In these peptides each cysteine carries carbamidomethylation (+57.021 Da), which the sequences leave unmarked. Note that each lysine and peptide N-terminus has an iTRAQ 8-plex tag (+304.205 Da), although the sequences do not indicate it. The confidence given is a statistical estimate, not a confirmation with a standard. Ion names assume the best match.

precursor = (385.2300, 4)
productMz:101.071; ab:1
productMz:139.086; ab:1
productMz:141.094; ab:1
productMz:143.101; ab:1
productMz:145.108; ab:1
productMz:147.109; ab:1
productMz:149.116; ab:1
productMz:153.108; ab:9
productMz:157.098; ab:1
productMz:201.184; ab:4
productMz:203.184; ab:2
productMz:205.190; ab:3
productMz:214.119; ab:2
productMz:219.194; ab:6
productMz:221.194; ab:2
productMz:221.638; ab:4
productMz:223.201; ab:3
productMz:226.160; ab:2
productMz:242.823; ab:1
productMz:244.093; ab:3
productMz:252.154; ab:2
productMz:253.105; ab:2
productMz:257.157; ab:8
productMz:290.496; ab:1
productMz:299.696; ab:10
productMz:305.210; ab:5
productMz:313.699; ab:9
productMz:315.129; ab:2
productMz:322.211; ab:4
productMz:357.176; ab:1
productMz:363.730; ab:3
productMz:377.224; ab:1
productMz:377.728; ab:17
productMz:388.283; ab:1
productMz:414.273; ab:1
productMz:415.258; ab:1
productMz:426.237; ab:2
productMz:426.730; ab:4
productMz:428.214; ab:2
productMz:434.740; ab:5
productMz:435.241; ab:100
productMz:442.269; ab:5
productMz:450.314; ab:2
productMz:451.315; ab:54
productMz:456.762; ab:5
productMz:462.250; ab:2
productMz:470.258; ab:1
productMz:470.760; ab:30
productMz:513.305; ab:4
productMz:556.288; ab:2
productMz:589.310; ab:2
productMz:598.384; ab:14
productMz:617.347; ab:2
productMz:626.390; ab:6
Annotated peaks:
y1: 451.315
y1 2+: 226.160
y2: 598.384
y2 2+: 299.696
b1: 442.269
b1 2+: 221.638
b2: 513.305
b2 2+: 257.157
b3: 626.390
b3 2+: 313.699
b4 2+: 377.728
b5 2+: 435.241
b6 2+: 470.760
b5-H2O 2+: 426.237
b5-NH3 2+: 426.730
b6-NH3 2+: 462.250
a1: 414.273
internal QD: 244.093
internal QDA: 315.129
internal LQD: 357.176
internal ALQD: 428.214
immonium Q: 101.071
intact tag: 305.210
Best match: HALQDAFK 0.99
Mods: only the fixed ones
Chemical formula: C56[13C]14H112N18[15N]2O18
Calculated mass: 1536.8874 Da
Precursor mass error: +2.3 ppm
Cleavages seen: 7 of 7
Protein: Mitochondrial carrier (PTTT1_LOCUS53234, A0A8J9X8P5)
Protein's organism: Phaeodactylum tricornutum

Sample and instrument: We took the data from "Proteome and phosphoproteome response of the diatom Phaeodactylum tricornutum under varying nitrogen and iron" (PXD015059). Sample species: Phaeodactylum tricornutum. Sample details: material: cells. Digestion: trypsin. The instrument used was LTQ Orbitrap Velos.